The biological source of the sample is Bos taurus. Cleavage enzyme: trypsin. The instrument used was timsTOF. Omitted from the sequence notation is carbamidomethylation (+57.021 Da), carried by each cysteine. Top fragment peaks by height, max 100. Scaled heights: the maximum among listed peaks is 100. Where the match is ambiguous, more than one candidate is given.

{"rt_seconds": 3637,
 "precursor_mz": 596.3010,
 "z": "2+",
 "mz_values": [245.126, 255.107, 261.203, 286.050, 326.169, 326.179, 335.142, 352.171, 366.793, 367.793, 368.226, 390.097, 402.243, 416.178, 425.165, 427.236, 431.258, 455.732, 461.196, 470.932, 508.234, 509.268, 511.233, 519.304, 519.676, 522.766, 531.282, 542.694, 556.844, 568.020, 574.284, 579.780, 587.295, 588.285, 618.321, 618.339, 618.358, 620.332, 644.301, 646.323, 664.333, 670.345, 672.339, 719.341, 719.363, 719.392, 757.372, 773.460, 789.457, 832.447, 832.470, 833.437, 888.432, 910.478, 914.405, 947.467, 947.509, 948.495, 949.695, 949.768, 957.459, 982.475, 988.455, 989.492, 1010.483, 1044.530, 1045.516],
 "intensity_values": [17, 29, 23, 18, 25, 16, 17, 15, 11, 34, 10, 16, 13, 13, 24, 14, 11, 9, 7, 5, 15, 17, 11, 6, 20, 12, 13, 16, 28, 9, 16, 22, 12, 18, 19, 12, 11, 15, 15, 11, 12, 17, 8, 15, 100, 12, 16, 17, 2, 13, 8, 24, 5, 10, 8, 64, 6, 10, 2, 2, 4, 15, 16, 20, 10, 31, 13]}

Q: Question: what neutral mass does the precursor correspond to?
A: 1190.587 Da, which is the difference m/z − 1.00728 multiplied by 2.

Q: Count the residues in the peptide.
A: It has 10 residues.

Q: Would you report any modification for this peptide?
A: No, there is none to report.

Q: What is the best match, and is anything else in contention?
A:
* FPDLTSELNR: near certain, 99%

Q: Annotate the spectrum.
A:
245.126 b_2
326.169 internal PDL
402.243 y_3
522.766 y_9 2+
531.282 y_4
574.284 b_5
587.295 prec-H2O 2+
618.321 y_5
719.363 y_6
832.447 y_7
947.467 y_8
1044.530 y_9

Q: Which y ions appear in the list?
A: y3, y4, y5, y6, y7, y8 and y9.

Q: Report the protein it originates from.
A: DNA mismatch repair protein (MSH6, A0AAA9SZP1), residues 919 to 928.

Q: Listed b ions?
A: b2 and b5.